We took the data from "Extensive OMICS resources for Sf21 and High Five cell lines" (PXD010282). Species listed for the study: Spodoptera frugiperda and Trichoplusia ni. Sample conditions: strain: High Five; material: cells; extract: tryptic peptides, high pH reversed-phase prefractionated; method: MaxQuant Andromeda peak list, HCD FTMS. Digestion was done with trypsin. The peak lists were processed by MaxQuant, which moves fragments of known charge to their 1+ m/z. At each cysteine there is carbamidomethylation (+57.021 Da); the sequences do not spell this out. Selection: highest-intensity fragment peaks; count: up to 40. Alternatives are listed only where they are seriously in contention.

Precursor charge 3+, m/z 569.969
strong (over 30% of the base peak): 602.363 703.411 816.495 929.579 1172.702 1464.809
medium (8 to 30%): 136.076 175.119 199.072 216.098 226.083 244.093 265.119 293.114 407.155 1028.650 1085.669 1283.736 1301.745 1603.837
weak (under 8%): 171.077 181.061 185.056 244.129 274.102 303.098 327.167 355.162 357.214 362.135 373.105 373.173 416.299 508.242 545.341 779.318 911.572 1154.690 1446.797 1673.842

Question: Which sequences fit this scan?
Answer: NEYESGVLLTGELKR (confident)

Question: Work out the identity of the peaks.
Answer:
imm(Y): 136.076
y1: 175.119
a2: 216.098
b2-H2O: 226.083
b2: 244.093
internal SGV: 244.129
internal EY-CO: 265.119
internal ESG: 274.102
internal EY: 293.114
internal SGVL: 357.214
internal ESGV: 373.173
b3: 407.155
y3: 416.299
y4: 545.341
y5: 602.363
y6: 703.411
b7: 779.318
y7: 816.495
y8-H2O: 911.572
y8: 929.579
y9: 1028.650
y10: 1085.669
y11-H2O: 1154.690
y11: 1172.702
y12-H2O: 1283.736
y12: 1301.745
y13-H2O: 1446.797
y13: 1464.809

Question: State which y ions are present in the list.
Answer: y1, y3, y4, y5, y6, y7, y8, y9, y10, y11, y12 and y13.